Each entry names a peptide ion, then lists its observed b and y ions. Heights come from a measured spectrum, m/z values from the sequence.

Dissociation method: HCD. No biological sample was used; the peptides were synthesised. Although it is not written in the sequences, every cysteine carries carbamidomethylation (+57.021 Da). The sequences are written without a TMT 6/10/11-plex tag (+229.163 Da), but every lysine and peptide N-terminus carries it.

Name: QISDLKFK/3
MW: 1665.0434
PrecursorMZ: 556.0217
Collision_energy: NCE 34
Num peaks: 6
358.2288 200 b1+
497.3467 999 y4++
523.3442 100 y2+
598.3762 200 y6++
654.9182 200 y7++
673.3718 400 b4+

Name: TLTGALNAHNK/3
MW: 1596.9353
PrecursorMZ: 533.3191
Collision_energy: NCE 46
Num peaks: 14
314.1924 150 y3++
331.2179 350 b1+
376.2757 919 y1+
406.7325 50 y5++
444.3019 250 b2+
490.3187 799 y2+
545.3496 260 b3+
602.3711 889 b4+
627.3776 230 y3+
673.4082 999 b5+
698.4147 50 y4+
786.4922 200 b6+
900.5352 180 b7+
971.5723 90 b8+

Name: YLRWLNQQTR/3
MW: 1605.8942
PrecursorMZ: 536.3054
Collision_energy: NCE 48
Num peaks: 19
175.1190 983 y1+
276.1666 226 y2+
331.7130 483 b3++
393.2336 999 b1+
404.2252 145 y3+
424.7527 113 b4++
481.2947 145 b5++
506.3176 435 b2+
532.2838 177 y4+
538.3162 242 b6++
602.3455 97 b7++
607.8412 16 y9++
646.3267 322 y5+
662.4187 32 b3+
666.3747 32 b8++
716.8986 32 b9++
759.4108 258 y6+
945.4901 177 y7+
1075.6250 16 b6+

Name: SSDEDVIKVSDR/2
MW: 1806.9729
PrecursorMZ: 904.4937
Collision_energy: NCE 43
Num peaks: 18
175.1190 919 y1+
317.2022 230 b1+
377.1779 150 y3+
404.2343 90 b2+
476.2463 160 y4+
519.2612 649 b3+
523.3320 60 y7++
645.3668 80 y9++
648.3038 180 b4+
666.8742 200 b8++
716.4084 50 b9++
763.3307 999 b5+
817.4379 170 b11++
833.5042 80 y5+
862.3992 350 b6+
975.4832 170 b7+
1045.6567 280 y7+
1289.7262 60 y9+

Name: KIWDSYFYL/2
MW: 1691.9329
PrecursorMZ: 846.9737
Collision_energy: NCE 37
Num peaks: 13
295.1652 150 y2+
501.3128 999 b4++
544.8289 779 b5++
587.4281 140 b1+
626.3605 789 b6++
699.8947 330 b7++
700.5121 70 b2+
781.4264 50 b8++
886.5915 20 b3+
1001.6184 150 b4+
1088.6505 110 b5+
1251.7137 90 b6+
1398.7822 30 b7+

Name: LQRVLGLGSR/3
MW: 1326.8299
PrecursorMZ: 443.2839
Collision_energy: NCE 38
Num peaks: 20
175.1190 460 y1+
216.6319 20 y4++
262.1510 50 y2+
314.2106 509 b3++
319.1725 280 y3+
343.2543 480 b1+
363.7448 50 b4++
420.2869 70 b5++
429.2694 90 y8++
432.2565 160 y4+
448.7976 290 b6++
471.3128 250 b2+
489.2780 999 y5+
493.2987 150 y9++
505.3396 150 b7++
533.8503 480 b8++
577.3664 280 b9++
602.3621 629 y6+
701.4304 290 y7+
896.5879 20 b6+

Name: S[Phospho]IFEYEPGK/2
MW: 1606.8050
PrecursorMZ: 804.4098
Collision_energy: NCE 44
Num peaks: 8
376.2757 360 y1+
397.1686 180 b1+
433.2972 140 y2+
530.3500 999 y3+
659.3926 110 y4+
822.4559 50 y5+
951.4985 40 y6+
1098.5669 30 y7+

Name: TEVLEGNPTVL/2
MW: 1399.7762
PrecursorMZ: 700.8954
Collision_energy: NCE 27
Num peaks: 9
231.1703 120 y2+
429.2708 210 y4+
460.2605 20 b2+
559.3289 110 b3+
672.4130 250 b4+
801.4556 190 b5+
858.4770 160 b6+
972.5200 999 b7+
1170.6204 90 b9+

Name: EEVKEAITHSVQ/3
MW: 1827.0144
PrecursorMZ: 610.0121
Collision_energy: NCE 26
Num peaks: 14
147.0764 413 y1+
246.1448 207 y2+
333.1768 86 y3+
470.2358 103 y4+
488.2554 34 b2+
537.3158 138 b5++
571.2834 86 y5+
572.8344 189 b6++
629.3764 534 b7++
670.8904 276 y10++
679.9002 999 b8++
748.4297 568 b9++
791.9457 551 b10++
841.4799 258 b11++

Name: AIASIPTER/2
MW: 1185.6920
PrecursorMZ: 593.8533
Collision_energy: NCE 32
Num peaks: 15
175.1190 919 y1+
301.2073 579 b1+
304.1616 50 y2+
414.2914 380 b2+
485.3285 240 b3+
502.2620 290 y4+
572.3605 819 b4+
615.3461 70 y5+
685.4446 999 b5+
702.3781 210 y6+
773.4152 529 y7+
782.4974 10 b6+
883.5450 100 b7+
886.4993 529 y8+
1012.5876 290 b8+

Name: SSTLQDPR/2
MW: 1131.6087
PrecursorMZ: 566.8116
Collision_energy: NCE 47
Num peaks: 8
175.1190 490 y1+
272.1717 999 y2+
317.2022 70 b1+
404.2343 70 b2+
505.2820 130 b3+
618.3660 50 b4+
746.4246 40 b5+
861.4515 60 b6+

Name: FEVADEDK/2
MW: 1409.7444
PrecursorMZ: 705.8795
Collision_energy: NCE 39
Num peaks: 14
376.2757 999 y1+
377.2386 270 b1+
491.3027 140 y2+
506.2812 649 b2+
605.3496 240 b3+
620.3453 270 y3+
676.3867 120 b4+
735.3722 120 y4+
791.4137 270 b5+
806.4093 150 y5+
905.4777 90 y6+
920.4563 60 b6+
1034.5204 80 y7+
1035.4833 200 b7+